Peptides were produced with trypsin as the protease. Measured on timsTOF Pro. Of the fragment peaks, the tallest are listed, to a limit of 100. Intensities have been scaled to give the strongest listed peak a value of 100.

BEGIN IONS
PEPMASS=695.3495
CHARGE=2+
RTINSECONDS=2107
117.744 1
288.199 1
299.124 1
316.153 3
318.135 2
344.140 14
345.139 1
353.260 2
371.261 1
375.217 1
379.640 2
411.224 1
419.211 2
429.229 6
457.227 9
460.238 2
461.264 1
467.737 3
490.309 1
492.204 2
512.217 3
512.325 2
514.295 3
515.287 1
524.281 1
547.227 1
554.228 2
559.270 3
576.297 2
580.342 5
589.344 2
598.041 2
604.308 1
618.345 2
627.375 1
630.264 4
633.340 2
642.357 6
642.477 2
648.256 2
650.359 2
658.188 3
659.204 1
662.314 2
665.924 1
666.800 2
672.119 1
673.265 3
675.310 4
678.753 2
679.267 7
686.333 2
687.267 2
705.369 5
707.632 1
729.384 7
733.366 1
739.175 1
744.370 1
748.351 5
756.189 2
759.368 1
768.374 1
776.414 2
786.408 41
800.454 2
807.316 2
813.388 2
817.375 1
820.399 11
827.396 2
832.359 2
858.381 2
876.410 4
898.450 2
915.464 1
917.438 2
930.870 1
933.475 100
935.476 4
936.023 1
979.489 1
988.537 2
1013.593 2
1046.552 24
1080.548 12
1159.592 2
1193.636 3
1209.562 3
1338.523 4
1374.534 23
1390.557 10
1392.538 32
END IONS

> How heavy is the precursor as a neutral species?
1388.684 Da, which is the difference m/z − 1.00728 multiplied by 2.

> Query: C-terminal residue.
Residue: arginine (R).

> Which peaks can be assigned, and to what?
288.20 = y2, 316.15 = a3, 344.14 = b3, 429.23 = a4, 457.23 = b4, 514.30 = y4, 576.30 = a5, 604.31 = b5, 642.36 = y5, 729.38 = y6, 748.35 = b7, 786.41 = y7, 876.41 = b8, 915.46 = y8-H2O, 933.48 = y8, 1046.55 = y9

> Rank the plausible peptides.
1) N(+0.98)DLIFGSQPELR: very strong

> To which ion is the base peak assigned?
The ion observed at m/z 933.475 is y8. It represents the last 8 residues (FGSQPELR), charge 1+.

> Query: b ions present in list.
b3, b4, b5, b7 and b8.